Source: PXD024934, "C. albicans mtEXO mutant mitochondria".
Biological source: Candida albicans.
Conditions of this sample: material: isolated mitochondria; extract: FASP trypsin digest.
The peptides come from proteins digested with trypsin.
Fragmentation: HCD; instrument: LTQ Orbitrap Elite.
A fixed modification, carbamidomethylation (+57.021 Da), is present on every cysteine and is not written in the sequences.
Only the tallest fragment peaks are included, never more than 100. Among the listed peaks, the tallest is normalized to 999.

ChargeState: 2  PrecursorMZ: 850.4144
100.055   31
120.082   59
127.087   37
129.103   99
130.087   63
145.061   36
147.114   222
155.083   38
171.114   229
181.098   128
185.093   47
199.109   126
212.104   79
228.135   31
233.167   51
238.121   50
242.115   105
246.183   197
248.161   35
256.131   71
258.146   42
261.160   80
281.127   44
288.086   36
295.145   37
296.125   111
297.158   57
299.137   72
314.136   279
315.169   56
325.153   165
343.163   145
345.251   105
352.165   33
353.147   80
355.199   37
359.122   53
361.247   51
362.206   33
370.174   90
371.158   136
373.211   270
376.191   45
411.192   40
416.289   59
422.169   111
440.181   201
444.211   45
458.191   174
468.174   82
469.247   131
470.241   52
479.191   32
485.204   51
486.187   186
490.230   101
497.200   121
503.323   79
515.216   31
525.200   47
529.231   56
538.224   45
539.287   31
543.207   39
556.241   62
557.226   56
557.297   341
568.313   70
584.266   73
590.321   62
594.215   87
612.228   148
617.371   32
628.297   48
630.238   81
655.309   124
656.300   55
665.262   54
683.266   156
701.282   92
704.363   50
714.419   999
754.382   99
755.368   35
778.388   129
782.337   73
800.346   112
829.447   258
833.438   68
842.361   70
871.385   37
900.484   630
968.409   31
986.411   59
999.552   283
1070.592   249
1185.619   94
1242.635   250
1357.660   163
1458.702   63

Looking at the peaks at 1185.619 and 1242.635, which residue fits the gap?
Here the gap is 57.016, a match for glycine (G) with its residue mass of 57.021.

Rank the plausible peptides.
SGPTDGDAVADPNSAVVK
Reliability: 0.99

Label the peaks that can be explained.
{"127.087": "int(GP-CO)", "129.103": "y1-H2O", "130.087": "y1-NH3", "145.061": "b2", "147.114": "y1", "155.083": "int(GP)", "171.114": "int(AV)", "181.098": "int(PT-H2O)", "199.109": "int(PT)", "212.104": "int(PN)", "238.121": "int(GPT-H2O)", "242.115": "b3", "246.183": "y2", "256.131": "int(GPT)", "258.146": "int(SAV)", "281.127": "int(PNS-H2O)", "288.086": "int(DGD)", "296.125": "int(PTD-H2O)", "299.137": "int(PNS)", "314.136": "int(PTD)", "315.169": "a4", "325.153": "b4-H2O", "343.163": "b4", "345.251": "y3", "359.122": "int(DGDA)", "370.174": "int(PNSA)", "371.158": "int(GPTD)", "416.289": "y4", "440.181": "b5-H2O", "458.191": "b5", "469.247": "int(PNSAV)", "486.187": "int(PTDGD)", "497.200": "b6-H2O", "503.323": "y5", "515.216": "b6", "557.226": "int(PTDGDA)", "568.313": "int(PNSAVV)", "612.228": "b7-H2O", "617.371": "y6", "630.238": "b7", "683.266": "b8-H2O", "701.282": "b8", "714.419": "y7", "778.388": "y16²⁺", "782.337": "b9-H2O", "800.346": "b9", "829.447": "y8", "871.385": "b10", "900.484": "y9", "968.409": "b11-H2O", "986.411": "b11", "999.552": "y10", "1070.592": "y11", "1185.619": "y12", "1242.635": "y13", "1357.660": "y14"}

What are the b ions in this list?
b2, b3, b4, b5, b6, b7, b8, b9, b10 and b11.

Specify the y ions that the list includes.
y1, y2, y3, y4, y5, y6, y7, y8, y9, y10, y11, y12, y13, y14 and y16.

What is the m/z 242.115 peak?
m/z 242.115, ion b3, the first 3 residues (SGP), charge 1+.

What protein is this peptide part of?
protein disulfide-isomerase (PDI1, A0A1D8PR99), residues 24 to 41.